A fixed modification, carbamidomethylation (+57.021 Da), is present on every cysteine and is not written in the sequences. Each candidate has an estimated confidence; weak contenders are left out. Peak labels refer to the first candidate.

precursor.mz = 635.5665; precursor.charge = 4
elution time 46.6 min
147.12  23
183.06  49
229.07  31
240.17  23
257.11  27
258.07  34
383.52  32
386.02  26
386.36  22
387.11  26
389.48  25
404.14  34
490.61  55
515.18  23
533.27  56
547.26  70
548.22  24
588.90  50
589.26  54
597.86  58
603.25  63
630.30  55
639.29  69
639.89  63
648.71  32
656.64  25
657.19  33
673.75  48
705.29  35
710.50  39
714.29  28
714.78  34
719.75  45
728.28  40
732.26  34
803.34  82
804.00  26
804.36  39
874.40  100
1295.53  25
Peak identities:
- 147.12: y(1)
- 404.14: y(3)
- 603.25: y(5)
- 732.26: y(6)
- 803.34: y(7)
- 874.40: y(8)
- 673.75: y(12)²⁺
- 386.36: b(4)
- 229.07: b(5)²⁺
- 490.61: b(10)²⁺
- 547.26: b(11)²⁺
- 597.86: b(12)²⁺
- 1295.53: b(13)
- 648.71: b(13)²⁺
- 728.28: b(14)²⁺
- 515.18: y(4)-NH3
- 714.29: y(6)-H2O
- 588.90: b(12)-H2O²⁺
- 639.29: b(13)-H2O²⁺
- 258.07: b(6)²⁺ or y(2)-H2O
Peptide candidates:
  KSAVAGDHVDLTTCPLAAEAQQEK, 99%
Mods: only the fixed ones
Elemental formula: C106H175N31O39S
Monoisotopic mass: 2538.2384 Da
Error: -0.6 ppm
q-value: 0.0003
Observed mass: 2538.237 Da
Order taken from the database: K1-V4, G6-D10, P15-L16, A20-Q21, Q22-E23

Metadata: Digest: trypsin. These are HCD spectra. Fragment tolerance: 0.5 m/z.